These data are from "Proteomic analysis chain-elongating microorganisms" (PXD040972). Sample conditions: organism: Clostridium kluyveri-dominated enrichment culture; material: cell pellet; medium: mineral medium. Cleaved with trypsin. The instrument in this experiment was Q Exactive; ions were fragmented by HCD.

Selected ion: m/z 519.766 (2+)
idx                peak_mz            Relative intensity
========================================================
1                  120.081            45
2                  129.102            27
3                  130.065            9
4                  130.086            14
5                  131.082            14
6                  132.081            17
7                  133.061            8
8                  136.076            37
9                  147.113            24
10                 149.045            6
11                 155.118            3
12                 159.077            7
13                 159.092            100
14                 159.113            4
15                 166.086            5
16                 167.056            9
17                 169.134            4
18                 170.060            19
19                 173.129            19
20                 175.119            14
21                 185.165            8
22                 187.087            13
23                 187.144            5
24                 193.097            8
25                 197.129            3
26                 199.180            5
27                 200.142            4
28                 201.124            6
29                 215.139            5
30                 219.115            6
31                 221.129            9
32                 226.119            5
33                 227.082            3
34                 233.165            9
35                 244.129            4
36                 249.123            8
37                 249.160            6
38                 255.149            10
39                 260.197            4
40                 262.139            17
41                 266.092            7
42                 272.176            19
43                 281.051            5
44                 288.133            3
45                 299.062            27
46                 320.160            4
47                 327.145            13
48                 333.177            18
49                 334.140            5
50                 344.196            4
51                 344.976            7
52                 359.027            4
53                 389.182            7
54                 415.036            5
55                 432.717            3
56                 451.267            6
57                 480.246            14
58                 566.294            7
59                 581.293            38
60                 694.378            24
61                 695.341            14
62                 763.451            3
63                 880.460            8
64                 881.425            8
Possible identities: {"GTWITFADK": "99%"}
Chemical formula: C49H71N11O14; Neutral mass: 1037.517 Da; Stretches of unproven order: G1-T2
Peak assignments: y1+ = 147.11 | y2+ = 262.14 | y3+ = 333.18 | y4+ = 480.25 | y5+ = 581.29 | y6+ = 694.38 | y7+ = 880.46 | b2+ = 159.08 | y1-H2O+ = 129.10 | y1-NH3+ = 130.09 | y2-H2O+ = 244.13 | b3-H2O+ = 327.15 | a2+ = 131.08 | internal-IT-CO = 187.14 | internal-IT-H2O = 197.13 | internal-IT = 215.14 | internal-FA = 219.12 | internal-TF-CO = 221.13 | internal-TF = 249.12 | internal-TW = 288.13 | internal-TFA = 320.16 | internal-FAD = 334.14 | immonium F = 120.08 | immonium W = 159.09